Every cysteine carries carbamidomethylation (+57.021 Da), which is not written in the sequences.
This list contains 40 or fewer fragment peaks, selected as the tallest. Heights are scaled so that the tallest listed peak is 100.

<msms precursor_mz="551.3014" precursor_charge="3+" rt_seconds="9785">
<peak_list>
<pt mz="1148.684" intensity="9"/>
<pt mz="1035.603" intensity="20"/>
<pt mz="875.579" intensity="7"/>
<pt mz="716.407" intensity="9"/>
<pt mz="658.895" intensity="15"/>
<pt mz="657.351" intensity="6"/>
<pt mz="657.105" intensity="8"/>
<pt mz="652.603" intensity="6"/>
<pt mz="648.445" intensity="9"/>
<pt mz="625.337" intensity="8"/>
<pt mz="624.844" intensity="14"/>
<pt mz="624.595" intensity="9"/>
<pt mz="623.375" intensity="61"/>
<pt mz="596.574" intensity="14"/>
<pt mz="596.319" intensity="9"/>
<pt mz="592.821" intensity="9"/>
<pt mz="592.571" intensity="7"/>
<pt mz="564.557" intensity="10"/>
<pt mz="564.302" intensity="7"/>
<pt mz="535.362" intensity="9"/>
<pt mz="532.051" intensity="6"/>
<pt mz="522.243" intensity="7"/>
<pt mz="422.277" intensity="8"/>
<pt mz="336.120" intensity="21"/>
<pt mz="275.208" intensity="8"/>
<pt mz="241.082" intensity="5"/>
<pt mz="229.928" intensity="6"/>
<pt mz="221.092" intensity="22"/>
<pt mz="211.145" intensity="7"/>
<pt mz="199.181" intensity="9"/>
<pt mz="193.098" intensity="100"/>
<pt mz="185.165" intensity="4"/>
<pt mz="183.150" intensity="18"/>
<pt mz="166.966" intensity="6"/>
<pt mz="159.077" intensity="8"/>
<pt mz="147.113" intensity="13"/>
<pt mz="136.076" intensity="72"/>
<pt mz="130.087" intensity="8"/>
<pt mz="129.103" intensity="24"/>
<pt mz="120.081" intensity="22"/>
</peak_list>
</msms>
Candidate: GYDAPLCNLILFKK
Confidence: 0.99
Mods: only the fixed ones | Formula: C77H122N18O20S | Error: +1.2 ppm | Cleavages seen: 11 of 13 | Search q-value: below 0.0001 | From protein: Long-chain-fatty-acid--CoA ligase 4 (Acsl4, Q9QUJ7) | Protein's organism: Mus musculus | Stretches of unproven order: G1-Y2, N8-L9
Peak assignments: [(120.081, "imm(F)"), (129.103, "y1-H2O"), (130.087, "y1-NH3"), (136.076, "imm(Y)"), (147.113, "y1"), (183.150, "int. PL-CO"), (193.098, "a2"), (211.145, "int. PL"), (221.092, "b2"), (275.208, "y2"), (336.120, "b3"), (422.277, "y3"), (535.362, "y4"), (623.375, "y10++"), (648.445, "y5"), (658.895, "y11++"), (716.407, "y12++"), (875.579, "y7"), (1035.603, "y8"), (1148.684, "y9")]

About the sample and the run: Species: Mus musculus. Digestion was done with trypsin. Acquisition details: instrument Q Exactive, fragmentation HCD.